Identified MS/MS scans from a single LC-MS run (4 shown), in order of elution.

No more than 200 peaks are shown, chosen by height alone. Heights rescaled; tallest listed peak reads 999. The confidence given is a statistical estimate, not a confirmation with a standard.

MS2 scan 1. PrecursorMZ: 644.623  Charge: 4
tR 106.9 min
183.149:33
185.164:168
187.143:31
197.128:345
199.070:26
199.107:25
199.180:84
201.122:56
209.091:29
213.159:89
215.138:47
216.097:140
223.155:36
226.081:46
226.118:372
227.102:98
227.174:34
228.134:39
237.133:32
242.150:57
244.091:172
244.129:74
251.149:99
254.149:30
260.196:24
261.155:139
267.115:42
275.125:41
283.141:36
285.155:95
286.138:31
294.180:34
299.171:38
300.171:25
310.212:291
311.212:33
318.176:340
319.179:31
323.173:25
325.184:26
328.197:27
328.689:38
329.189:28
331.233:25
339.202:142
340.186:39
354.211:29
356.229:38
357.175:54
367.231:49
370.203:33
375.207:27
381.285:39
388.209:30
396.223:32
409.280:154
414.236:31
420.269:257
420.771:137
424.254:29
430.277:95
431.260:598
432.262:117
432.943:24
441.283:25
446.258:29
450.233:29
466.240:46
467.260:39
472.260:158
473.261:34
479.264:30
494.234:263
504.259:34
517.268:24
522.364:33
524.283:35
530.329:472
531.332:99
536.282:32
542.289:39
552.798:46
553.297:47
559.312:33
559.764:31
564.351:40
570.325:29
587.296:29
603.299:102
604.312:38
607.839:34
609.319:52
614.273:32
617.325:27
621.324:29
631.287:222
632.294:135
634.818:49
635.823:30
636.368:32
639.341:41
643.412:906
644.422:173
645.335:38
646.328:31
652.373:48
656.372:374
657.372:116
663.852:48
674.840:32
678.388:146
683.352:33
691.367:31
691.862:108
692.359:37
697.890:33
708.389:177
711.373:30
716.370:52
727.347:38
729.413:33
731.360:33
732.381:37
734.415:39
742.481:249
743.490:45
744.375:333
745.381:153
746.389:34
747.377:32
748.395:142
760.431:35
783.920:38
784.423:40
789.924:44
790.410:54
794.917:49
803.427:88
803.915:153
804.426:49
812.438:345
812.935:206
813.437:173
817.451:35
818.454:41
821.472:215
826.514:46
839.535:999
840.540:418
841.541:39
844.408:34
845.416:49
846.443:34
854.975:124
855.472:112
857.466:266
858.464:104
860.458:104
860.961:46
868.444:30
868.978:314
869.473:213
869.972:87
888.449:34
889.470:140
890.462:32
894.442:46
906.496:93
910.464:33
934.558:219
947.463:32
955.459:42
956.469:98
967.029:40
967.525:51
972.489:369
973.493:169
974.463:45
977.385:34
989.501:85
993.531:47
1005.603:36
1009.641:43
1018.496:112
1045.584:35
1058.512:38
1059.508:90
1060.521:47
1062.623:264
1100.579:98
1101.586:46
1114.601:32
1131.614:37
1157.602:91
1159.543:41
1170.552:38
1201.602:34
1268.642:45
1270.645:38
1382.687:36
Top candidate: NELHHLLDKPQLQGIPVLVLGNK
Posterior probability: 99%
Not ruled out: none in contention
Order not fixed by the main ion series: N1-E2, P10-Q13, N22-K23
Marked peaks: 261.155 -> y2 +NK, 318.176 -> y3 +G, 431.260 -> y4 +L, 530.329 -> y5 +V, 742.481 -> y7 +VL, 839.535 -> y8 +P, 420.269 -> y8++, 1009.641 -> y10 +GI, 244.091 -> b2 +NE, 357.175 -> b3 +L, 494.234 -> b4 +H, 631.287 -> b5 +H, 744.375 -> b6 +L, 857.466 -> b7 +L, 972.489 -> b8 +D, 1100.579 -> b9 +K, 783.920 -> b13++, 812.438 -> b14++ +G, 868.978 -> b15++ +I, 967.029 -> b17++ +PV, 244.129 -> y2-NH3, 414.236 -> y4-NH3, 226.081 -> b2-H2O, 614.273 -> b5-NH3, 727.347 -> b6-NH3, 955.459 -> b8-NH3, 542.289 -> b9-NH3++, 711.373 -> b12-NH3++, 803.427 -> b14-H2O++, 803.915 -> b14-NH3++, 860.458 -> b15-NH3++, 216.097 -> a2, 466.240 -> a4, 603.299 -> a5, 185.164 -> internal VL-CO, 197.128 -> internal PV, 199.180 -> internal LL-CO, 213.159 -> internal VL, 223.155 -> internal LH-CO, 226.118 -> internal PQ, 227.174 -> internal LL, 242.150 -> internal QL, 251.149 -> internal LH, 275.125 -> internal HH, 285.155 -> internal LGN, 299.171 -> internal LQG, 310.212 -> internal IPV, 339.202 -> internal PQL, 354.211 -> internal KPQ, 367.231 -> internal GIPV, 388.209 -> internal LHH, 396.223 -> internal QGIP, 409.280 -> internal PVLV, 467.260 -> internal PQLQ, 522.364 -> internal PVLVL, 524.283 -> internal PQLQG, 319.179 -> y3 M+1, 420.771 -> y8++ M+1, 432.262 -> y4 M+1, 531.332 -> y5 M+1, 632.294 -> b5 M+1, 743.490 -> y7 M+1, 745.381 -> b6 M+1, 746.389 -> b6 M+2, 784.423 -> b13++ M+1, 812.935 -> b14++ M+1, 813.437 -> b14++ M+2, 840.540 -> y8 M+1, 841.541 -> y8 M+2, 858.464 -> b7 M+1, 860.961 -> b15-NH3++ M+1, 869.473 -> b15++ M+1, 869.972 -> b15++ M+2, 967.525 -> b17++ M+1, 973.493 -> b8 M+1, 1101.586 -> b9 M+1

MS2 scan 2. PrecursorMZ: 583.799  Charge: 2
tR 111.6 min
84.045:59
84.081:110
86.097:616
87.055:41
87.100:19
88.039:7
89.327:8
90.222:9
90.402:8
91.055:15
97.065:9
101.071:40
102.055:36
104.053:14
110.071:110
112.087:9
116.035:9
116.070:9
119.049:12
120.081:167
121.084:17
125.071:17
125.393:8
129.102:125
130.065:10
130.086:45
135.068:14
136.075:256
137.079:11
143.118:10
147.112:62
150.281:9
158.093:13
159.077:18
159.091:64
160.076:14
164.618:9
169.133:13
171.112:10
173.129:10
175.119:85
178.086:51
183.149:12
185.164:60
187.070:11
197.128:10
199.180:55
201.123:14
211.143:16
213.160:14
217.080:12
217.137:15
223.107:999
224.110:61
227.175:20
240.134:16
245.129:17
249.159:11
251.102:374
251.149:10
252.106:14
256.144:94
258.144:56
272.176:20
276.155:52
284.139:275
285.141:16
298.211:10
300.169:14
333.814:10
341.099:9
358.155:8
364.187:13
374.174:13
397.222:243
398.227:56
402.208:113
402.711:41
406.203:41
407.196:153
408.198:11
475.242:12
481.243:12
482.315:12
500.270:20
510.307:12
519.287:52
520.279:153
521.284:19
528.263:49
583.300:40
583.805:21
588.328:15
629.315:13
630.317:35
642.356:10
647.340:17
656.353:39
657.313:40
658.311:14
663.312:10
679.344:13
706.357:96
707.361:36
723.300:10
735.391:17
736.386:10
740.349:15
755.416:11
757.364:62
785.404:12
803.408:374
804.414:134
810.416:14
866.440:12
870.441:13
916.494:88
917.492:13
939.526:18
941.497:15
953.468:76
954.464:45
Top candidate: SYLPWLMEK
Posterior probability: 99%
Not ruled out: none in contention
From protein: DAO (MEDL_40358, A0A8S3T6B5)
Organism: Mytilus edulis
Order not fixed by the main ion series: S1-Y2
Marked peaks: 147.112 -> y1 +K, 276.155 -> y2 +E, 407.196 -> y3 +M, 520.279 -> y4 +L, 706.357 -> y5 +W, 803.408 -> y6 +P, 402.208 -> y6++, 916.494 -> y7 +L, 251.102 -> b2 +SY, 364.187 -> b3 +L, 129.102 -> y1-H2O, 130.086 -> y1-NH3, 258.144 -> y2-H2O, 785.404 -> y6-H2O, 223.107 -> a2, 183.149 -> internal LP-CO, 211.143 -> internal LP, 217.137 -> internal LM-CO, 245.129 -> internal LM, 256.144 -> internal PW-CO, 272.176 -> internal WL-CO, 284.139 -> internal PW, 300.169 -> internal WL, 374.174 -> internal LME, 397.222 -> internal LPW, 510.307 -> internal LPWL, 528.263 -> internal PWLM, 84.045 -> Imm-E-H2O, 84.081 -> Imm-K-NH3, 86.097 -> Imm-L/I, 102.055 -> Imm-E, 104.053 -> Imm-M, 136.075 -> Imm-Y, 159.091 -> Imm-W, 87.100 -> Imm-L/I M+1, 137.079 -> Imm-Y M+1, 224.110 -> a2 M+1, 252.106 -> b2 M+1, 285.141 -> internal PW M+1, 398.227 -> internal LPW M+1, 402.711 -> y6++ M+1, 408.198 -> y3 M+1, 521.284 -> y4 M+1, 707.361 -> y5 M+1, 804.414 -> y6 M+1, 917.492 -> y7 M+1

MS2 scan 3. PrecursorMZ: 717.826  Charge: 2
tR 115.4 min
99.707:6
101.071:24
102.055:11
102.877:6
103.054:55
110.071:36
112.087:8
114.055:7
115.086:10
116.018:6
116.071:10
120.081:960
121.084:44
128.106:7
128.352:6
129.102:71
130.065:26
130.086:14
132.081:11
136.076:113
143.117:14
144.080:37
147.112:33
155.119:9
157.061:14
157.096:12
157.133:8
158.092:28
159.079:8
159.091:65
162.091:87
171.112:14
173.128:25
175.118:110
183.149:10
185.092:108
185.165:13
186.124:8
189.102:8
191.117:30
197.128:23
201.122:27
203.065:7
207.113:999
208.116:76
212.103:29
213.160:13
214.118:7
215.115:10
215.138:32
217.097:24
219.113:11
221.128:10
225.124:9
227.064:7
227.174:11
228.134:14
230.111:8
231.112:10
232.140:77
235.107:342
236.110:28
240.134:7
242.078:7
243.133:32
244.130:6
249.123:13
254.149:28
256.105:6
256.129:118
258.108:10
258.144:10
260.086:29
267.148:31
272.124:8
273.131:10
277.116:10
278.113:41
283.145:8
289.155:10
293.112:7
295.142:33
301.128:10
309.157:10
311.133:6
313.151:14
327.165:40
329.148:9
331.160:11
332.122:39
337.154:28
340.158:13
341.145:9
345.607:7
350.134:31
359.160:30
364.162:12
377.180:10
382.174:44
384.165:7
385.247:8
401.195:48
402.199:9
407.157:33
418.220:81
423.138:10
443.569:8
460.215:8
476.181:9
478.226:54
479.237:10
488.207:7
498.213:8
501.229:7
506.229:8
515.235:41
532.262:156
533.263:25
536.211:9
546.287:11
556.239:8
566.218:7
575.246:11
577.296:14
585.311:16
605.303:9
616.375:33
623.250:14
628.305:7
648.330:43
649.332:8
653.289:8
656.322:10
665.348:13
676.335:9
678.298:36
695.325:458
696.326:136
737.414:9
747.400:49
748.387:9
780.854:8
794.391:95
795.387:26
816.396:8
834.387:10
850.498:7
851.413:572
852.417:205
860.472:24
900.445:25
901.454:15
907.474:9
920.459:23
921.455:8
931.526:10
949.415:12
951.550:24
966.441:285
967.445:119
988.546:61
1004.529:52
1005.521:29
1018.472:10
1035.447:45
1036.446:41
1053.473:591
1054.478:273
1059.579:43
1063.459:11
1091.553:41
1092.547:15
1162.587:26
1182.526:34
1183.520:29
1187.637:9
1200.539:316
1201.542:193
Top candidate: SFFSDGVYNWGR
Posterior probability: 99%
Not ruled out: none in contention
Order not fixed by the main ion series: S1-F2
Marked peaks: 175.118 -> y1 +R, 232.140 -> y2 +G, 418.220 -> y3 +W, 532.262 -> y4 +N, 695.325 -> y5 +Y, 794.391 -> y6 +V, 851.413 -> y7 +G, 966.441 -> y8 +D, 1053.473 -> y9 +S, 1200.539 -> y10 +F, 235.107 -> b2 +SF, 382.174 -> b3 +F, 158.092 -> y1-NH3, 215.115 -> y2-NH3, 401.195 -> y3-NH3, 515.235 -> y4-NH3, 678.298 -> y5-NH3, 834.387 -> y7-NH3, 949.415 -> y8-NH3, 1182.526 -> y10-H2O, 217.097 -> b2-H2O, 364.162 -> b3-H2O, 566.218 -> b5-H2O, 623.250 -> b6-H2O, 207.113 -> a2, 129.102 -> internal GV-CO, 157.096 -> internal GV, 203.065 -> internal SD, 242.078 -> internal SDG-H2O, 260.086 -> internal SDG, 267.148 -> internal FF-CO, 272.124 -> internal DGV, 278.113 -> internal YN, 295.142 -> internal FF, 301.128 -> internal NW, 332.122 -> internal FSD-H2O, 350.134 -> internal FSD, 377.180 -> internal VYN, 407.157 -> internal FSDG, 112.087 -> Imm-R-NH3, 120.081 -> Imm-F, 136.076 -> Imm-Y, 159.091 -> Imm-W, 121.084 -> Imm-F M+1, 208.116 -> a2 M+1, 236.110 -> b2 M+1, 402.199 -> y3-NH3 M+1, 533.263 -> y4 M+1, 696.326 -> y5 M+1, 852.417 -> y7 M+1, 967.445 -> y8 M+1, 1054.478 -> y9 M+1, 1183.520 -> y10-H2O M+1, 1201.542 -> y10 M+1

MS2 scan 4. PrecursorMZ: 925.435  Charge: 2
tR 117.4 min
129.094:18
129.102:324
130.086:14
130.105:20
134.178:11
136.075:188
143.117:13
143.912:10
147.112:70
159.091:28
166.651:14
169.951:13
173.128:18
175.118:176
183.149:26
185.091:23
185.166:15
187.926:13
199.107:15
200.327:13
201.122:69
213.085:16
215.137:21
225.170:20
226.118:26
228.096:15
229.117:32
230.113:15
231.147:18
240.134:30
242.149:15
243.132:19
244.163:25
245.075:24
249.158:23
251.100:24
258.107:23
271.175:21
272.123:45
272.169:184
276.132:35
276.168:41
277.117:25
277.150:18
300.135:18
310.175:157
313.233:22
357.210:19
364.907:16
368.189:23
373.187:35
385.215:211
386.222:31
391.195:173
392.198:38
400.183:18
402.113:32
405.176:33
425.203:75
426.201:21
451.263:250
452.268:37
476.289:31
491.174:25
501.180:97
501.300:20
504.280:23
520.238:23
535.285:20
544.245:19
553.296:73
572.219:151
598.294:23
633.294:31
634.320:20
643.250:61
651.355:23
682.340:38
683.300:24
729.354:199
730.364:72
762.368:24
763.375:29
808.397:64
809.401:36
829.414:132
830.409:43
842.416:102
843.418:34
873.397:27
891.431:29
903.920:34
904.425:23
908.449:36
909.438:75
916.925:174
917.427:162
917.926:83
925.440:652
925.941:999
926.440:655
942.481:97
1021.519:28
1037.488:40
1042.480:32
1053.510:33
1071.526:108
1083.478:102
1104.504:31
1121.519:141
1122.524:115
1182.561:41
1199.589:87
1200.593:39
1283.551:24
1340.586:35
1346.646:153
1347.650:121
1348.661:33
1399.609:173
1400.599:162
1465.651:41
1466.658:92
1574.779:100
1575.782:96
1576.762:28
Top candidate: RLDFFETPDYDYLR
Posterior probability: 90%
Not ruled out: none in contention
Order not fixed by the main ion series: R1-D3, F4-E6, P8-D9, Y10-D11, Y12-L13
Marked peaks: 175.118 -> y1 +R, 451.263 -> y3 +YL, 729.354 -> y5 +YD, 1042.480 -> y8 +TPD, 1465.651 -> y11 +FFE, 385.215 -> b3 +RLD, 808.397 -> b6 +FFE, 909.438 -> b7 +T, 1121.519 -> b9 +PD, 1399.609 -> b11 +YD, 271.175 -> y2-NH3, 368.189 -> b3-NH3, 891.431 -> b7-H2O, 1104.504 -> b9-NH3, 916.925 -> precursor-NH3++, 925.440 -> precursor++, 491.174 -> internal PDYD, 136.075 -> Imm-Y, 452.268 -> y3 M+1, 730.364 -> y5 M+1, 809.401 -> b6 M+1, 917.427 -> precursor-NH3++ M+1, 917.926 -> precursor-NH3++ M+2, 925.941 -> precursor++ M+1, 926.440 -> precursor++ M+2, 1122.524 -> b9 M+1

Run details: This one is from Mytilus edulis. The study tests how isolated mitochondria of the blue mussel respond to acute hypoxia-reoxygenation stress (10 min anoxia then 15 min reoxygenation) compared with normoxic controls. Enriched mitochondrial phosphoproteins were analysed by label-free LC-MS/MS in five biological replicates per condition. Recorded for this sample: material: digestive gland mitochondria; extract: phosphoprotein enrichment; treatment: hypoxia-reoxygenation (10 min anoxia, 15 min reoxygenation). For digestion, trypsin was used. Data acquired on Q Exactive.